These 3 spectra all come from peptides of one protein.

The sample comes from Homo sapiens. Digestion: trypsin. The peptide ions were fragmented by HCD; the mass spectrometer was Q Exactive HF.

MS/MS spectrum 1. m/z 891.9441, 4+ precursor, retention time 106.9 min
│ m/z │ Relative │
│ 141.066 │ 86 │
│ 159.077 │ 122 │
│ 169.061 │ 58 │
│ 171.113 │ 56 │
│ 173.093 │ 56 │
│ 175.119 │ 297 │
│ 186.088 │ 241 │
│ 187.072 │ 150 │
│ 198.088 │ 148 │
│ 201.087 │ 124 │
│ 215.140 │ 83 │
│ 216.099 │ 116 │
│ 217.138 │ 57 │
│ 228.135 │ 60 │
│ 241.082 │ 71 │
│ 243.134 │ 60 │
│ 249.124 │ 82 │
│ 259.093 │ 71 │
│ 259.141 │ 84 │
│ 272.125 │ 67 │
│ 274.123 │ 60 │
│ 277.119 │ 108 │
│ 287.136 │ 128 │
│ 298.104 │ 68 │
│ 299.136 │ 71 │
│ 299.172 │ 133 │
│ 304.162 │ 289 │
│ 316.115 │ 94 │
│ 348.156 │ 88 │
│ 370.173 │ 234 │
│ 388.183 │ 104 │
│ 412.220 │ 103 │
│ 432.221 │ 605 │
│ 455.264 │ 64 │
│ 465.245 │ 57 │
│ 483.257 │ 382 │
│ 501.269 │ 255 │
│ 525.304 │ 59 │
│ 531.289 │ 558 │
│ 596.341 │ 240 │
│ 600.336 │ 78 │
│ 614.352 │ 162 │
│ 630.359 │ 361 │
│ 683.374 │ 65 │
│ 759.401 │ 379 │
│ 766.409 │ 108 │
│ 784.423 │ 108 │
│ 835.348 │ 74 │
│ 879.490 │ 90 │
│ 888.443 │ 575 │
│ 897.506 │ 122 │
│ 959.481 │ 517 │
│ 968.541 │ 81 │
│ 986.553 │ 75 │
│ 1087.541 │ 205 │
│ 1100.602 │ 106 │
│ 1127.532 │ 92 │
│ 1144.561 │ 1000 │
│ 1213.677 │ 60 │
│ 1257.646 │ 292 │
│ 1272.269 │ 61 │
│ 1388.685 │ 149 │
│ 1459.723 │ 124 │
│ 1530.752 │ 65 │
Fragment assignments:
175.119	y1 +R
304.162	y2 +E
432.221	y3 +Q
531.289	y4 +V
630.359	y5 +V
759.401	y6 +E
888.443	y7 +E
959.481	y8 +A
1087.541	y9 +Q
1144.561	y10 +G
1257.646	y11 +L
1388.685	y12 +M
1459.723	y13 +A
1530.752	y14 +A
159.077	b2 +AS
216.099	b3 +G
287.136	b4 +A
388.183	b5 +T
501.269	b6 +I
614.352	b7 +L
986.553	b11
1100.602	b12 +N
1213.677	b13 +L
1127.532	y10-NH3
141.066	b2-H2O
198.088	b3-H2O
370.173	b5-H2O
483.257	b6-H2O
596.341	b7-H2O
683.374	b8-H2O
784.423	b9-H2O
897.506	b10-H2O
968.541	b11-H2O
259.141	a4
169.061	internal EG-H2O
171.113	internal LG
173.093	internal AT
186.088	internal AN
187.072	internal EG
201.087	internal EA
215.140	internal TI
228.135	internal NL
241.082	internal EE-H2O
243.134	internal LE
249.124	internal TF
259.093	internal EE
272.125	internal EAA
274.123	internal AAM
277.119	internal FE
298.104	internal EGE-H2O
299.172	internal LAN
316.115	internal EGE
348.156	internal FEA
Leading candidate: ASGATILSTLANLEGEETFEAAMLGQAEEVVQER
ID confidence: very strong, 99%

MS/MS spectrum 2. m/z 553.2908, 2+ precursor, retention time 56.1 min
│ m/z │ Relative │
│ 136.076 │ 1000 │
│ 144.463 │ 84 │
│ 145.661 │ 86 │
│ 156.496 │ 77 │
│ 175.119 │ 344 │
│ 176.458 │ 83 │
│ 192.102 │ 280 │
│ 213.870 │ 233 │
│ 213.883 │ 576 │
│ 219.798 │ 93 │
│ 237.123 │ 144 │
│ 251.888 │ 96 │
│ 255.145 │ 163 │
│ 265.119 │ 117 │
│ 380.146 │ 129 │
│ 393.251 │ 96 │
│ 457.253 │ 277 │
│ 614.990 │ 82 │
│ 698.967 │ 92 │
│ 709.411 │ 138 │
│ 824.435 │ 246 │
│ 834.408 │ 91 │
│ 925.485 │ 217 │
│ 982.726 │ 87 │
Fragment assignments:
175.119	y1 +R
457.253	y4 +GQP
265.119	b2 +YT
380.146	b3 +D
834.408	b7
255.145	y2-NH3
709.411	y6-NH3
824.435	y7-NH3
925.485	y8-NH3
237.123	a2
136.076	immonium Y
Leading candidate: YTDIRGQPR
ID confidence: very strong, 99%

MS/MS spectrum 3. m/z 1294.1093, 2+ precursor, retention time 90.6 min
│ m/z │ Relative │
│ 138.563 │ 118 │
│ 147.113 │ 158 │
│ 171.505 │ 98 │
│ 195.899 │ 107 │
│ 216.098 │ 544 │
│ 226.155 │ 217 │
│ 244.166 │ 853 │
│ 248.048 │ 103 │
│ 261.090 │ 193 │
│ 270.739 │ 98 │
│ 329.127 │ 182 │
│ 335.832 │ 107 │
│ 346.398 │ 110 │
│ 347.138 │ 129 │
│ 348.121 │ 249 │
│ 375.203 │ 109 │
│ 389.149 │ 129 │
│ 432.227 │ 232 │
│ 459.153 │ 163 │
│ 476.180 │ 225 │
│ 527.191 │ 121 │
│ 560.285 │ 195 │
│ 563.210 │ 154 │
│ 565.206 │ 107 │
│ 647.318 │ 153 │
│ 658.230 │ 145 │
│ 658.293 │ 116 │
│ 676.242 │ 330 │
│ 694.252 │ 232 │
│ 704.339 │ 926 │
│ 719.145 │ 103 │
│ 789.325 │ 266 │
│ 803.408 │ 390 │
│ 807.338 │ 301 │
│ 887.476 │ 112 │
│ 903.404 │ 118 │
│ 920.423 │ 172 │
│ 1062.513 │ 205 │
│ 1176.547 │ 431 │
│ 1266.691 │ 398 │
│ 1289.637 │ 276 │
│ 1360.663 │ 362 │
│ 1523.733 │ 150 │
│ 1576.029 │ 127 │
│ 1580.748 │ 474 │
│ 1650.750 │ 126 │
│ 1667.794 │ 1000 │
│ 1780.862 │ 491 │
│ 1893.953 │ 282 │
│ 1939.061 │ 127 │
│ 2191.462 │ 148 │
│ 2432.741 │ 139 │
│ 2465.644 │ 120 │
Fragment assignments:
147.113	y1 +K
244.166	y2 +P
375.203	y3 +M
432.227	y4 +G
560.285	y5 +Q
647.318	y6 +S
704.339	y7 +G
803.408	y8 +V
1062.513	y10 +C(+57.02)V
1176.547	y11 +N
1289.637	y12 +L
1360.663	y13 +A
1523.733	y14 +Y
1580.748	y15 +G
1667.794	y16 +S
1780.862	y17 +I
1893.953	y18 +L
216.098	b2 +SQ
347.138	b3 +M
476.180	b4 +E
563.210	b5 +S
694.252	b6 +M
807.338	b7 +L
920.423	b8 +I
226.155	y2-H2O
1650.750	y16-NH3
329.127	b3-H2O
459.153	b4-NH3
676.242	b6-H2O
789.325	b7-H2O
261.090	internal ME
348.121	internal MES
389.149	internal QME
Leading candidate: SQMESMLISGYALNC(+57.02)VVGSQGMPK
ID confidence: very strong, 99%

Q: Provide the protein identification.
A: T-complex protein 1 subunit alpha (TCP1, P17987).

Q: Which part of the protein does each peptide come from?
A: YTDIRGQPR (181-189), SQMESMLISGYALNCVVGSQGMPK (204-227), ASGATILSTLANLEGEETFEAAMLGQAEEVVQER (322-355).

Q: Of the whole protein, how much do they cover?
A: The peptides cover 67 of the 556 residues, i.e. 12%.